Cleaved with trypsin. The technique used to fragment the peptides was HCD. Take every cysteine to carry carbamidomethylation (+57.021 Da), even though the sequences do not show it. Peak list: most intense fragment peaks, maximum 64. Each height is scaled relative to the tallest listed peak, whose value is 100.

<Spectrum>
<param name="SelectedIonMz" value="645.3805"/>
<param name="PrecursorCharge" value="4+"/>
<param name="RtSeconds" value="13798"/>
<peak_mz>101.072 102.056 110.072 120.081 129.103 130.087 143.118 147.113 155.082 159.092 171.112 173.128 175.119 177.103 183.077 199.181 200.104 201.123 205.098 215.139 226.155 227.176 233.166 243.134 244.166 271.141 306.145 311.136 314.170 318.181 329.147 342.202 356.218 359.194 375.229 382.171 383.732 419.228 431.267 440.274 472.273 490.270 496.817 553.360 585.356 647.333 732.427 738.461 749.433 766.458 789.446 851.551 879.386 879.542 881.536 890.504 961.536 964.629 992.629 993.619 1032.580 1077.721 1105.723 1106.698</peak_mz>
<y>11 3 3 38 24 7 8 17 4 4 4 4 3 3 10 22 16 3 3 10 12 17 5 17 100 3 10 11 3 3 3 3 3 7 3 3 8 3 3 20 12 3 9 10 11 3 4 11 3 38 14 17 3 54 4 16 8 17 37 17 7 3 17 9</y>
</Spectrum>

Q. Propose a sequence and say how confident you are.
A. GLLRPGTALILLEAQAATGFIIDPK (very strong)

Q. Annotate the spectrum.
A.
| m/z | ion |
|---|---|
| 244.166 | y2 |
| 879.542 | b9 |
| 120.081 | imm(F) |
| 766.458 | b8 |
| 992.629 | b10 |
| 129.103 | y1-H2O |
| 199.181 | int. LL-CO |
| 440.274 | b9++ |
| 243.134 | int. LE |
| 227.176 | int. LL |
| 964.629 | a10 |
| 851.551 | a9 |
| 147.113 | y1 |
| 1105.723 | b11 |
| 890.504 | y8 |
| 200.104 | int. AQ |
| 789.446 | y7 |
| 226.155 | y2-H2O |
| 472.273 | y4 |
| 311.136 | int. EAQ-H2O |
| 101.072 | imm(Q) |
| 585.356 | y5 |
| 738.461 | a8 |
| 553.360 | b11++ |
| 215.139 | int. LE-CO |
| 306.145 | int. TGF |
| 496.817 | b10++ |
| 143.118 | a2 |
| 383.732 | b8++ |
| 961.536 | y9 |
| 130.087 | y1-NH3 |
| 1032.580 | y10 |
| 359.194 | y3 |
| 155.082 | int. PG |
| 732.427 | y6 |
| 171.112 | b2 |
| 329.147 | int. EAQ |
| 419.228 | int. TGFI |
| 318.181 | int. GFI |
| 271.141 | int. AQA |
| 177.103 | int. GF-CO |
| 356.218 | int. LLE |
| 1077.721 | a11 |
| 205.098 | int. GF |
| 102.056 | imm(E) |
| 342.202 | int. IID |
| 431.267 | b9-H2O++ |
| 314.170 | int. LEA |
| 749.433 | b8-NH3 |